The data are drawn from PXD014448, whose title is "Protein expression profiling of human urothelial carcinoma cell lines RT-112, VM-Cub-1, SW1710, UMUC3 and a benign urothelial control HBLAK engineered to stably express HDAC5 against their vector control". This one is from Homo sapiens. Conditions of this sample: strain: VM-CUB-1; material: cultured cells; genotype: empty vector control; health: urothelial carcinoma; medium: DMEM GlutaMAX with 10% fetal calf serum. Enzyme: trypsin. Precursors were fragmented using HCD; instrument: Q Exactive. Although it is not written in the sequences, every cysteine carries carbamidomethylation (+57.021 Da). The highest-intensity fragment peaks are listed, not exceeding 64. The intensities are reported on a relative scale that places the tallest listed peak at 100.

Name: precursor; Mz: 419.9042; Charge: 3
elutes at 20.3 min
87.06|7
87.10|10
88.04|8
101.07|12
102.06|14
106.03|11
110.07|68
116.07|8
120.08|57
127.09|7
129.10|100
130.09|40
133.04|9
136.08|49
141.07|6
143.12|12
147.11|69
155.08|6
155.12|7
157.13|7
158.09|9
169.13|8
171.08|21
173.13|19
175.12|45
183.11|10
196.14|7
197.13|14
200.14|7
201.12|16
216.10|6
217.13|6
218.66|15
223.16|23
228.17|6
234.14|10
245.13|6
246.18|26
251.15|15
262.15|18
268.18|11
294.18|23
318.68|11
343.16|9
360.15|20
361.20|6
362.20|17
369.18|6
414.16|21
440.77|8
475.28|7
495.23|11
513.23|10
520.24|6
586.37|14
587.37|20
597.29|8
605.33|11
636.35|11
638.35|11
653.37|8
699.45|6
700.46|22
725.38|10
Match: KRPVGDPFDVK - probable, 90%
Mods: none; Calculated monoisotopic mass: 1256.6877 Da; Mass error: +2.4 ppm; Matched intensity: 36%; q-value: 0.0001; Source protein: Retinaldehyde dehydrogenase 3 (ALDH1A3, P47895); Residues: 340-350; Neutral mass: 1256.691 Da; Residues the ladder does not order: K1-D6, P7-D9
Assignments:
147.11  y1
246.18  y2
605.33  y5
653.37  b6
129.10  y1-18
130.09  y1-17
228.17  y2-18
268.18  b2-17
636.35  b6-17
318.68  b6-17(2+)
360.15  DPF internal
369.18  PVGD internal
88.04  immonium D
120.08  immonium F